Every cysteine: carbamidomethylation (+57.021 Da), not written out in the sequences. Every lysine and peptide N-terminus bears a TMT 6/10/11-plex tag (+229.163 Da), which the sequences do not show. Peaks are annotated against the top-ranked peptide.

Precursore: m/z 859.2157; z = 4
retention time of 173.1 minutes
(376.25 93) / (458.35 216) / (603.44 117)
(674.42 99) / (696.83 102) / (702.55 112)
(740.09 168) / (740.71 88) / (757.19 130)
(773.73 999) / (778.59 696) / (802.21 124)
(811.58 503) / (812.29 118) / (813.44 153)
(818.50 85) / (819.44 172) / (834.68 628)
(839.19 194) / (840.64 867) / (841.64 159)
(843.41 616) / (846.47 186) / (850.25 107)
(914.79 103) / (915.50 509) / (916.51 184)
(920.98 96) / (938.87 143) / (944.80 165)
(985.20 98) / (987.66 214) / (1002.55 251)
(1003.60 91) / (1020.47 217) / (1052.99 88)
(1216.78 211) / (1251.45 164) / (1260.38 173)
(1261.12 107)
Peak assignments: 376.25: y1+ +K; 603.44: y3+ +QV; 674.42: y4+ +A; 818.50: y6+ +GS; 915.50: y7+ +P; 1002.55: y8+ +S; 813.44: b5+; 1052.99: b14++; 702.55: b14+++; 778.59: b16+++ +ID; 811.58: b17+++ +V; 1260.38: b18++ +S; 840.64: b18+++; 920.98: b21+++ +PGS; 944.80: b22+++ +A; 458.35: y2-NH3+ or y7++; 1216.78: y10+ or b17++; 916.51: y7+ isotope; 1003.60: y8+ isotope
Top hit: M[Oxidation]FAAFPTTKTYFSHIDVSPGSAQVK
Confidence: 99%
Elemental formula: C150[13C]12H248N33[15N]3O43S; Monoisotopic mass: 3432.8360 Da; Error: -0.7 ppm; Measured neutral mass: 3432.834 Da; Order not fixed by the main ion series: M1-F5, P6-H14, I15-D16, G20-S21, Q23-V24

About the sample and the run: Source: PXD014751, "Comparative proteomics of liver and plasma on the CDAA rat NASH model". Sample species: Rattus norvegicus. Sample conditions: strain: Han Wistar (RjHan:WI); time: 12 weeks on diet; diet: CDAA and CSAA animals mixed in one TMT plex. The digestion used trypsin. How were the spectra acquired? On Orbitrap Fusion Lumos, using CID. Fragment m/z values are accurate only to about 0.5.